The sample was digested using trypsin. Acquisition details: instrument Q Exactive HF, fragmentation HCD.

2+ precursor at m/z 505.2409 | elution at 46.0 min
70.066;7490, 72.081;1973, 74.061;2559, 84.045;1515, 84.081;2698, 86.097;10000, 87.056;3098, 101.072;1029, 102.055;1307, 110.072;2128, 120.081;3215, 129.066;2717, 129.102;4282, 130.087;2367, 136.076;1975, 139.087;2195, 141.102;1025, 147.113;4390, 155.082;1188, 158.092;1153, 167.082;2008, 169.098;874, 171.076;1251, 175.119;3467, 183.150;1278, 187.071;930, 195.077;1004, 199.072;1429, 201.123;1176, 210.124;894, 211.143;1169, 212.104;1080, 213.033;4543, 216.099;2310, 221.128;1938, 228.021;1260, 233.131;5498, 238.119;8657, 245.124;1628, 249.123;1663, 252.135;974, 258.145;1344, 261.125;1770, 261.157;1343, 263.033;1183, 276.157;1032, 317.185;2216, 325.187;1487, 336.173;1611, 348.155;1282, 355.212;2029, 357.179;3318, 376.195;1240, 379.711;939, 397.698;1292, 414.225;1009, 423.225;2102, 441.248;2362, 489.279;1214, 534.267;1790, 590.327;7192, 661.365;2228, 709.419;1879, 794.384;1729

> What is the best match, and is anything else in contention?
#1 TNPYSWNK (0.95)

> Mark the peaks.
imm(P) (70.066) | a1 (74.061) | imm(K-NH3) (84.081) | imm(N) (87.056) | y1-H2O (129.102) | y1-NH3 (130.087) | imm(Y) (136.076) | y1 (147.113) | b2-NH3 (199.072) | b2 (216.099) | y2 (261.157) | y6²⁺ (397.698) | y4 (534.267) | y6 (794.384)

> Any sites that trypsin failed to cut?
None were missed.